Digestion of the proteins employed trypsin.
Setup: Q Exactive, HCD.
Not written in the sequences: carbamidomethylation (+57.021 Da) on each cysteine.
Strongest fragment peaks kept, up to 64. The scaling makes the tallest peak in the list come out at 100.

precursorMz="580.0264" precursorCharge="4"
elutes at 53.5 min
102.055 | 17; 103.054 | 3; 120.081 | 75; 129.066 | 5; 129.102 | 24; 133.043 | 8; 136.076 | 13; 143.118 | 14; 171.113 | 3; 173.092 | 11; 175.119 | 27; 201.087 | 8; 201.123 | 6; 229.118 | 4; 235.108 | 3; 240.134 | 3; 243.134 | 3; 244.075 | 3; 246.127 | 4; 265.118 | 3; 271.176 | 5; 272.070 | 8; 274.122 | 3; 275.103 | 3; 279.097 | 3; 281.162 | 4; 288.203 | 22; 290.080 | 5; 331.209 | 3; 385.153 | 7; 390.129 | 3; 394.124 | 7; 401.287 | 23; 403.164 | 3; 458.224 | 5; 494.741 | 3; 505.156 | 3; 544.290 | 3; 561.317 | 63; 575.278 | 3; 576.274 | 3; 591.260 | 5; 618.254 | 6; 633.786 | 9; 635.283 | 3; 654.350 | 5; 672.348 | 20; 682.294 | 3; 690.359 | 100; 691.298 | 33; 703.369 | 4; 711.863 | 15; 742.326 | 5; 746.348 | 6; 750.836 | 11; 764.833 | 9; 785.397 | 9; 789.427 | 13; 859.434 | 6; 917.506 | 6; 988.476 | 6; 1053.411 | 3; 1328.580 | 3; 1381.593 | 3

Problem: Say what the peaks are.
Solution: 102.055 (imm. E); 120.081 (imm. F); 133.043 (imm. C(cam)); 136.076 (imm. Y); 173.092 (a2); 175.119 (y1); 201.087 (b2); 201.123 (internal-VE-CO); 229.118 (internal-VE); 243.134 (internal-IE); 246.127 (internal-CL-CO); 271.176 (y2-NH3); 272.070 (internal-EC-H2O); 274.122 (internal-CL); 279.097 (internal-YD); 281.162 (y4^2); 288.203 (y2); 290.080 (internal-EC); 385.153 (internal-ECL-H2O); 394.124 (internal-YDD); 401.287 (y3); 403.164 (internal-ECL); 458.224 (b4); 494.741 (b8^2); 544.290 (y4-NH3); 561.317 (y4); 576.274 (b9^2); 618.254 (b5); 633.786 (b10^2); 672.348 (y5-H2O); 682.294 (b11-H2O^2); 690.359 (y5); 691.298 (b11^2); 746.348 (b6); 764.833 (b12^2); 789.427 (y6); 859.434 (b7); 988.476 (b8); 1381.593 (b11)

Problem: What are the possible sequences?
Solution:
  AEKECKIEYDDFVECLLR | 99%

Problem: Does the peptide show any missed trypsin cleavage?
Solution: 2 (after K3 and K6).

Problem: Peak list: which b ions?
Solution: b2, b4, b5, b6, b7, b8, b9, b10, b11 and b12.

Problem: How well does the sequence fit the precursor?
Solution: The theoretical value, m/z 580.0264, yields a relative error of -0.1 ppm.

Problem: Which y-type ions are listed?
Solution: y1, y2, y3, y4, y5 and y6.